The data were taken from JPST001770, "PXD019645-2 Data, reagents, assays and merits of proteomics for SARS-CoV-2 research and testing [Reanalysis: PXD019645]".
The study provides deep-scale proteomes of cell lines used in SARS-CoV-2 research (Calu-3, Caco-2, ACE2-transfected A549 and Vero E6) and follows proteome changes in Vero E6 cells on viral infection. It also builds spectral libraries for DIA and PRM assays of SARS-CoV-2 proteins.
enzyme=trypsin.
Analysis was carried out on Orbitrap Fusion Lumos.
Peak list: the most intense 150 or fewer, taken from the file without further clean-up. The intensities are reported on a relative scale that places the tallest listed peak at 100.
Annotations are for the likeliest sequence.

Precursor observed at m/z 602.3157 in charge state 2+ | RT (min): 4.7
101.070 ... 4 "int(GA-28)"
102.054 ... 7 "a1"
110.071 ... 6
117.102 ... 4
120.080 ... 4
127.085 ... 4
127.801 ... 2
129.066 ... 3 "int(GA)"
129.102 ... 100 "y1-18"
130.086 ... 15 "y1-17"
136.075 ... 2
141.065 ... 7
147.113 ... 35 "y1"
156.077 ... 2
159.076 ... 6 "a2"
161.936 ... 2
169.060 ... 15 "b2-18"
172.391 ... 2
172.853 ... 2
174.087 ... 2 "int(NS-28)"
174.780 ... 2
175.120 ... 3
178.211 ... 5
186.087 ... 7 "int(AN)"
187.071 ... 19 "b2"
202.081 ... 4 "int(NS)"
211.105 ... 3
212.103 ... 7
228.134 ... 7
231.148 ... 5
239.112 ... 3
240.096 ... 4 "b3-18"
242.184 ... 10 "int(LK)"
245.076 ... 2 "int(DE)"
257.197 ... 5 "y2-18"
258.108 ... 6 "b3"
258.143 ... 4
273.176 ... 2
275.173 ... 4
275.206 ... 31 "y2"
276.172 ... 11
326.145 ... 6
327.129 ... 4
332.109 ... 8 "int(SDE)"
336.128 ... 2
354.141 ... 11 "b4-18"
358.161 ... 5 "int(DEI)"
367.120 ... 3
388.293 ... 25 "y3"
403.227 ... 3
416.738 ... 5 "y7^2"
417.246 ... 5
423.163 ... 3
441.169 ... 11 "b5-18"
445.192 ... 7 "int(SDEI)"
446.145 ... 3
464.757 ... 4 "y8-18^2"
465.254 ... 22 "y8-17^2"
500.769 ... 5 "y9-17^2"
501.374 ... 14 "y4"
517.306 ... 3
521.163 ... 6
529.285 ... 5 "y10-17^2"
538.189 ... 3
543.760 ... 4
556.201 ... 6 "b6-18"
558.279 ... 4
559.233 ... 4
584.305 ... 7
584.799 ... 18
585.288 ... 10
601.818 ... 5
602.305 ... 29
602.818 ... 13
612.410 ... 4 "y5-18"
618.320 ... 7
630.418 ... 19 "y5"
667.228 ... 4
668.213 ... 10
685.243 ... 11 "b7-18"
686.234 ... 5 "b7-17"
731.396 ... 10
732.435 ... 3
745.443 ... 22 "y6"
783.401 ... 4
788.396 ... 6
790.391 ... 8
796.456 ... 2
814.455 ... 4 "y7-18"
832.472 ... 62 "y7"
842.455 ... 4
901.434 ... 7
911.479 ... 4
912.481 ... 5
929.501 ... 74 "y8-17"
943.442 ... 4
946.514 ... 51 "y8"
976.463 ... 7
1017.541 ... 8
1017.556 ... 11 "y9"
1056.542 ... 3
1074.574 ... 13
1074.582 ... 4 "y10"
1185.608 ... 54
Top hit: EGANSDEILKK - 99%
Mods: none
Molecular formula: C50H86N14O20
Mass error: +2.1 ppm
Share of listed intensity explained: 63%
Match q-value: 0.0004
Measured neutral mass: 1202.617 Da